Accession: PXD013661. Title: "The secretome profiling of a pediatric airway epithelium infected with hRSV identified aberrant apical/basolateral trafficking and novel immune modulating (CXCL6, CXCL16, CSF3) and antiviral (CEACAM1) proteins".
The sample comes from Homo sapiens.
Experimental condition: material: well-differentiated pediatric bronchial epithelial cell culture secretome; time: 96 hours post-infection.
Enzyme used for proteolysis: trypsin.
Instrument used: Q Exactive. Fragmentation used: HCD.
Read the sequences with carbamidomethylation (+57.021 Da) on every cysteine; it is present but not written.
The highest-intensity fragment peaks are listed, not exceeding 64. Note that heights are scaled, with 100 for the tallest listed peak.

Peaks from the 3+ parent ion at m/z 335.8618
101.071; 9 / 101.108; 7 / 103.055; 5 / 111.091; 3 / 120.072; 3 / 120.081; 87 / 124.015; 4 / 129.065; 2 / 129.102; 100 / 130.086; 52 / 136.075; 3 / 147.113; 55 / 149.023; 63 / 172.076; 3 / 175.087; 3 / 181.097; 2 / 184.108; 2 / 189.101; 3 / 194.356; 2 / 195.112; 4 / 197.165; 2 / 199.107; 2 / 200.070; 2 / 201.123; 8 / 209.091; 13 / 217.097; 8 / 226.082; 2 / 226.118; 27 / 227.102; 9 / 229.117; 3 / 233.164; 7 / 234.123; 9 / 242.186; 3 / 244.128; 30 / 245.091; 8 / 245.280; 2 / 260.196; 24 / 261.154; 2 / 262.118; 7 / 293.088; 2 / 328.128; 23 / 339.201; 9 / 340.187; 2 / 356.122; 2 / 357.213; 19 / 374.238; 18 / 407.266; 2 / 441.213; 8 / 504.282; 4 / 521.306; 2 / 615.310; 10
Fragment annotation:
| m/z | ion |
|---|---|
| 147.11 | y1 +K |
| 260.20 | y2 +L |
| 407.27 | y3 +F |
| 521.31 | y4 +N |
| 261.15 | y4^2 |
| 244.13 | b2 +KD |
| 357.21 | b3 +L |
| 129.10 | y1-H2O |
| 130.09 | y1-NH3 |
| 242.19 | y2-H2O |
| 504.28 | y4-NH3 |
| 226.12 | b2-H2O |
| 227.10 | b2-NH3 |
| 339.20 | b3-H2O |
| 340.19 | b3-NH3 |
| 101.11 | a1 |
| 201.12 | internal DL-CO |
| 229.12 | internal DL |
| 234.12 | internal NF-CO |
| 262.12 | internal NF |
| 101.07 | immonium Q |
| 120.08 | immonium F |
Rank 1: KDLQNFLK (99%)
Formula: C46H76N12O13 | Theoretical neutral mass: 1004.5655 Da | Precursor error: -1.9 ppm | Source protein: Protein S100-A9 (S100A9, P06702)